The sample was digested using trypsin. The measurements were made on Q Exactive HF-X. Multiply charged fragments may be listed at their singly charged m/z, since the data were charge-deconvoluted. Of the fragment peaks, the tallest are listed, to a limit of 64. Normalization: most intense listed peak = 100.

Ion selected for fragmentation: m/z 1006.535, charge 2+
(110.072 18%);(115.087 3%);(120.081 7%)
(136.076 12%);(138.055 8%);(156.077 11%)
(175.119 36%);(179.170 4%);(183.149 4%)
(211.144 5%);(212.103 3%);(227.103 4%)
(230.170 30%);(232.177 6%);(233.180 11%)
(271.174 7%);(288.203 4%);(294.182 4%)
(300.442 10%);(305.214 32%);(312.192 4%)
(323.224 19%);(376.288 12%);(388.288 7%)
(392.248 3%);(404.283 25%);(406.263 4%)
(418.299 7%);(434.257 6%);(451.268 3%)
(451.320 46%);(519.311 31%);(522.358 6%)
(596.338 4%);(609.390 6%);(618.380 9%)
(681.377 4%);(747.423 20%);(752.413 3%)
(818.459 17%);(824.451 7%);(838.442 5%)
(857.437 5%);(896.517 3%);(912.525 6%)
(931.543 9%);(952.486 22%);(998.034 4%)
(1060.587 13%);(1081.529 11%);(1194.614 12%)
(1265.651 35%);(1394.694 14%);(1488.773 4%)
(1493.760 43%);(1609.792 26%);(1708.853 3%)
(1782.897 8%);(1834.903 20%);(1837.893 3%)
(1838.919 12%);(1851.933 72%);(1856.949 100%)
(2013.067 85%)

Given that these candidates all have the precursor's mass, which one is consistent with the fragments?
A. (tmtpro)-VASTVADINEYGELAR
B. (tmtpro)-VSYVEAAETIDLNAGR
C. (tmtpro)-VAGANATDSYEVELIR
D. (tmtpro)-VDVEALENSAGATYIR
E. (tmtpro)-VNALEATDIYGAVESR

Answer: D
Matched b and y ions per candidate: 2 for A, 2 for B, 3 for C, 17 for D and 2 for E.

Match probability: 0.99
Matched peaks:
y14 1493.760
y1 175.119
y12 1265.651
tag ion 305.214
b2 519.311
b1 404.283
y9 952.486
b4 747.423
b5 818.459
y13 1394.694
b7 1060.587
a1 376.288
Imm-Y 136.076
y11 1194.614
y10 1081.529
b6 931.543
b3 618.380
y2-NH3 271.174
y8 838.442
y2 288.203
y3 451.268